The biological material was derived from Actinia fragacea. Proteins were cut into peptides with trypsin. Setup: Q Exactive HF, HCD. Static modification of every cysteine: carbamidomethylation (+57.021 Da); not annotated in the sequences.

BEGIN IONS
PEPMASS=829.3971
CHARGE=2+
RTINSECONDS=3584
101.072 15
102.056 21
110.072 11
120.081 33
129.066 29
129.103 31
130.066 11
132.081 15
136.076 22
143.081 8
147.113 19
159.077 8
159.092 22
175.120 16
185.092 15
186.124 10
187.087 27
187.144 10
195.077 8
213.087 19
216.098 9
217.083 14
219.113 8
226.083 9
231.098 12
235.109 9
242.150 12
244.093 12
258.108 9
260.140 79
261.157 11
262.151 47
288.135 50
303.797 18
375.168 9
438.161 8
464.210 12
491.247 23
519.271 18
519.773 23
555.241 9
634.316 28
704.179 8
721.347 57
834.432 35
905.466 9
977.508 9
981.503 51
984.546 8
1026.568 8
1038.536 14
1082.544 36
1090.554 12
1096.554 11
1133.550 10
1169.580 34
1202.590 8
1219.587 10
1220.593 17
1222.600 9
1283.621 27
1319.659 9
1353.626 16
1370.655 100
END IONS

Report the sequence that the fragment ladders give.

With a charge of 2+, the precursor at m/z 829.3971 amounts to 1656.780 Da as a neutral molecule.

Reading from the C-terminal end, the y series starts at water plus a proton (19.018):
y1 175.120: +156.102 = R
y2 262.151: +87.031 = S
y4 464.210: +202.059 = a mass that would fit A + M, or D + S
y6 634.316: +170.106 = a mass that would fit A + V, or G + L/I
y7 721.347: +87.031 = S
y8 834.432: +113.085 = L/I
y9 981.503: +147.071 = F
y10 1082.544: +101.041 = T
y11 1169.580: +87.036 = S
y12 1283.621: +114.041 = N
y13 1370.655: +87.034 = S
The whole peptide (MH+) lies 287.13 above the last y ion, matching a mass that would fit M + R, or T + W

Beginning at a proton (1.007), read the b ions from the N-terminus:
b2 288.135: +287.128 = a mass that would fit M + R, or T + W
b3 375.168: +87.033 = S

Result: [287.128 Da]SNSTFLS[170.106 Da][202.059 Da]SR, incomplete where a mass is shown. I and L are not distinguished.

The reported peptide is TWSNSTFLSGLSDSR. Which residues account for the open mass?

TW accounts for the 287.128 gap (calc. 287.127).
GL accounts for the 170.106 gap (calc. 170.106).
SD accounts for the 202.059 gap (calc. 202.059).
The peptide's calculated mass is 1656.774 Da.

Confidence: almost certain, 99%
Peak labels: 120.081: imm. F, 159.092: imm. W, 175.120: y1, 260.140: a2, 262.151: y2, 288.135: b2, 375.168: b3, 464.210: y4, 634.316: y6, 721.347: y7, 834.432: y8, 981.503: y9, 1082.544: y10, 1169.580: y11, 1283.621: y12, 1353.626: y13-NH3, 1370.655: y13